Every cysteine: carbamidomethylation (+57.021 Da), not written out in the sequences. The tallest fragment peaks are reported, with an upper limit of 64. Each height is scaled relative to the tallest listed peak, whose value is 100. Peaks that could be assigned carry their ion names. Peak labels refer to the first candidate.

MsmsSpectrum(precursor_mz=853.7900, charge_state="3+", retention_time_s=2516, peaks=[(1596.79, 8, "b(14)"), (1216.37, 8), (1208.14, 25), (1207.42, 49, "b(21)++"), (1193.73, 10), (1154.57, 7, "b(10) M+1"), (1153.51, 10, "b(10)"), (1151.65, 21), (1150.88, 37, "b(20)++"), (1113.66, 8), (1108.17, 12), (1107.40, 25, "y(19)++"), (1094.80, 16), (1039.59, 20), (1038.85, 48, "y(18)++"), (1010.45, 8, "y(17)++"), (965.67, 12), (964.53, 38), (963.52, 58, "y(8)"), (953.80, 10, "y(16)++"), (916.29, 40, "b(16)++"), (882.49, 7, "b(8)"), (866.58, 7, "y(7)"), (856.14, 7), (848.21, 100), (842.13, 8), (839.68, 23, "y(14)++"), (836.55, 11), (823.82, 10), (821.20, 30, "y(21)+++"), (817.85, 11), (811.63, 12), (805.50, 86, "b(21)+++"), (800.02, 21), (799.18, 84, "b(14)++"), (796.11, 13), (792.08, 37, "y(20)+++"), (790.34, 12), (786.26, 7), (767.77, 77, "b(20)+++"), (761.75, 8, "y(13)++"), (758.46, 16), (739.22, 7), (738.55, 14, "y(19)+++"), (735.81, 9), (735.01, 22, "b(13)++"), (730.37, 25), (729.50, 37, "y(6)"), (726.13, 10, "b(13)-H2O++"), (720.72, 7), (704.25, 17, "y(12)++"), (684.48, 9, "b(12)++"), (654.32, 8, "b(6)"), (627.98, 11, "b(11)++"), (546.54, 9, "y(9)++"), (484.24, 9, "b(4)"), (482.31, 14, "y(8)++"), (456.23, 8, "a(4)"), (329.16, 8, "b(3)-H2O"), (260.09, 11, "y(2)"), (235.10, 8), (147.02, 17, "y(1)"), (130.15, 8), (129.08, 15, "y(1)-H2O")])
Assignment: VSCHGLLDRDTLTKPHPCVLLK - 0.99
Formula: C111H187N33O32S2; Mass error: +0.8 ppm; Explained intensity: 66%; Protein: Copine-6 (Cpne6, Q9Z140); Position in protein: 26-47; Neutral mass: 2558.348 Da; Order not shown by the fragments: L7-D8, P17-L20

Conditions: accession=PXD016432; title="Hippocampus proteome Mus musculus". This one is from Mus musculus. Protease: trypsin. Spectra from Orbitrap Fusion ETD, fragmentation method HCD. Fragment m/z values are accurate only to about 0.5.